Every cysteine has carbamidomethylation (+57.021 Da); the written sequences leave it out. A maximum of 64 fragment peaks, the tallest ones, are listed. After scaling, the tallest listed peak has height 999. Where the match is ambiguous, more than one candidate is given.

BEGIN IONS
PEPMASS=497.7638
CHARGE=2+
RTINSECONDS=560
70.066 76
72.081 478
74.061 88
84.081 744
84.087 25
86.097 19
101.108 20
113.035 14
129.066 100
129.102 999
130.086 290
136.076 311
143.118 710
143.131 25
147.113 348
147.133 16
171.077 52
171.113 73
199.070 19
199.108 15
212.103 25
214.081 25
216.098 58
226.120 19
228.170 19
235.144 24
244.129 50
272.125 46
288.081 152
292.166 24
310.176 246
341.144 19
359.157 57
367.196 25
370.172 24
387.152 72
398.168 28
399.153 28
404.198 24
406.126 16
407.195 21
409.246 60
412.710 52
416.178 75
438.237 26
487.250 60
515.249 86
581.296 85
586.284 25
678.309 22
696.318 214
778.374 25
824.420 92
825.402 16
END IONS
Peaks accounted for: 147.113 y1 +K | 310.176 y2 +Y | 409.246 y3 +V | 581.296 y5 +GD | 696.318 y6 +D | 824.420 y7 +K | 412.710 y7²⁺ | 171.113 b2 +AV | 586.284 b6 | 129.102 y1-H2O | 130.086 y1-NH3 | 292.166 y2-H2O | 678.309 y6-H2O | 404.198 y7-NH3²⁺ | 199.108 b4-NH3²⁺ | 143.118 a2 | 228.170 internal-VK | 244.129 internal-KD | 272.125 internal-GDV | 288.081 internal-DGD | 387.152 internal-DGDV | 416.178 internal-KDGD | 72.081 immonium V | 84.081 immonium K-NH3 | 101.108 immonium K | 136.076 immonium Y
Best candidate: AVKDGDVYK
P(correct): 99%
Other contenders: none
Formula: C44H71N11O15
Precursor mass error: -0.1 ppm
Measured neutral mass: 993.513 Da

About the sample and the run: Sample origin: Hyphomicrobium sp. MC8b. The sample: strain: MC8b; material: cells; medium: mineral minimal medium; time: exponential phase; genome: PRJEB40967. Cleavage enzyme: trypsin. Measurements were performed with Q Exactive HF as the instrument.